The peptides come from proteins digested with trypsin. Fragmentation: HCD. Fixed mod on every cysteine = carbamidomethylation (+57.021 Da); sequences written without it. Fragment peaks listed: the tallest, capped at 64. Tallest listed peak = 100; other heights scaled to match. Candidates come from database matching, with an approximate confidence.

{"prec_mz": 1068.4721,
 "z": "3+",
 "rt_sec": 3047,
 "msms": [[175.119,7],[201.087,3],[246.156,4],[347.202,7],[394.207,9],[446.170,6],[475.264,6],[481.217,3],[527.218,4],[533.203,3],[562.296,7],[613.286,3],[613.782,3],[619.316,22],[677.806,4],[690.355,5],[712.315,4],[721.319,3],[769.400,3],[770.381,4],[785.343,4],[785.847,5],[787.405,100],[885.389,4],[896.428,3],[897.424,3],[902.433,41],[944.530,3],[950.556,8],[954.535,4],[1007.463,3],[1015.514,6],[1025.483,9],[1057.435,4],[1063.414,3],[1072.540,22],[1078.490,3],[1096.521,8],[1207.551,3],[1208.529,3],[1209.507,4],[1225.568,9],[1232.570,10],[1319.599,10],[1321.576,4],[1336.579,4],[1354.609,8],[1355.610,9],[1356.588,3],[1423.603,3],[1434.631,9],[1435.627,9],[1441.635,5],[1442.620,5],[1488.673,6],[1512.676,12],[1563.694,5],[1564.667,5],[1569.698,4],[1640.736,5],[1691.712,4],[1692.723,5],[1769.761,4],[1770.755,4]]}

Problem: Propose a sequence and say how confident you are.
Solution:
- EGGPWGGRVEAEESAGAEDSCGLDPAGSQTAR (prob. 99%)

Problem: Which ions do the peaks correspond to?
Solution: 175.12 (y1); 246.16 (y2); 347.20 (y3); 475.26 (y4); 562.30 (y5); 619.32 (y6); 690.36 (y7); 787.41 (y8); 394.21 (y8(2+)); 902.43 (y9); 1015.51 (y10); 1072.54 (y11); 1232.57 (y12); 1319.60 (y13); 1434.63 (y14); 1563.69 (y15); 1691.71 (y17); 527.22 (b5); 896.43 (b9); 1025.48 (b10); 1096.52 (b11); 1225.57 (b12); 613.29 (b12(2+)); 1354.61 (b13); 677.81 (b13(2+)); 1441.64 (b14); 721.32 (b14(2+)); 1512.68 (b15); 1569.70 (b16); 785.34 (b16(2+)); 1640.74 (b17); 1769.76 (b18); 885.39 (b18(2+)); 1321.58 (b27(2+)); 769.40 (y8-H2O); 770.38 (y8-NH3); 1007.46 (b10-H2O); 1207.55 (b12-H2O); 1208.53 (b12-NH3); 1336.58 (b13-H2O); 712.32 (b14-H2O(2+)); 1057.44 (b21-H2O(2+)); 201.09 (internal-EA); 446.17 (internal-CGLD); 613.78 (b12(2+) iso1); 785.85 (b16(2+) iso1); 1355.61 (b13 iso1); 1435.63 (y14 iso1); 1692.72 (y17 iso1); 1770.76 (b18 iso1)